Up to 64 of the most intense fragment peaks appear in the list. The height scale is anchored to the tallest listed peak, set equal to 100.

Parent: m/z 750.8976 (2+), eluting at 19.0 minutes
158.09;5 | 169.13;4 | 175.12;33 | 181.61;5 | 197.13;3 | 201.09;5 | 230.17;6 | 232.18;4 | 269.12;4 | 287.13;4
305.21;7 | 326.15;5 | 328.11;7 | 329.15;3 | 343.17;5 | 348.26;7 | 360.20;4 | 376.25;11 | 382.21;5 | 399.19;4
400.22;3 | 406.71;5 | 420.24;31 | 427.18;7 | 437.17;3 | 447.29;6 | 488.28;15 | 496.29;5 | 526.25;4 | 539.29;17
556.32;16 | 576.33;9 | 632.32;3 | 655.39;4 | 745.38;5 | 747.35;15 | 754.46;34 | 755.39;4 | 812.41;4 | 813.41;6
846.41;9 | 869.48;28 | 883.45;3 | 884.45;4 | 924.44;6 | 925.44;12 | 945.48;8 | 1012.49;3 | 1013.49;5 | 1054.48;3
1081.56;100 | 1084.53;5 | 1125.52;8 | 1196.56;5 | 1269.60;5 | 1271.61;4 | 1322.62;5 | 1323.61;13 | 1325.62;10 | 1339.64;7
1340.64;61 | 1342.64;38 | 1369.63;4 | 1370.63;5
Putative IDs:
1. (tmtpro)-DPDDVVPVGQR | good, 90%
Molecular formula: C58[13C]7H106N16[15N]2O22; Theoretical neutral mass: 1499.7905 Da; Intensity explained: 51%; Backbone bonds with an ion: 7 of 10; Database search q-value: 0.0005; From protein: Integral membrane protein 2B (ITM2B, Q9Y287); Measured neutral mass: 1499.781 Da
Fragment matches: 1081.56 -> y10, 754.46 -> y7, 175.12 -> y1, 420.24 -> b1, 869.48 -> y8, 539.29 -> y5-NH3, 556.32 -> y5, 747.35 -> b4, 846.41 -> b5, 945.48 -> b6, 427.18 -> int(PDDV), 328.11 -> int(PDD), 305.21 -> cleaved tag, 343.17 -> y3-NH3, 158.09 -> y1-NH3, 382.21 -> int(PVGQ), 655.39 -> y6, 526.25 -> int(PDDVV), 169.13 -> int(VP-CO), 360.20 -> y3, 632.32 -> b3, 197.13 -> int(VP)

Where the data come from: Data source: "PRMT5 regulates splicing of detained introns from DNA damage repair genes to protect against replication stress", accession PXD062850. The sample was sourced from Homo sapiens. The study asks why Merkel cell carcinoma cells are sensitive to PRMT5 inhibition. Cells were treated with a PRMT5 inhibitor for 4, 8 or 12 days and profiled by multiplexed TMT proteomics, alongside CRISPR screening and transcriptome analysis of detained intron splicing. Conditions of this sample: material: Merkel cell carcinoma cells. Enzyme used for proteolysis: trypsin. Acquisition: HCD on Orbitrap Eclipse.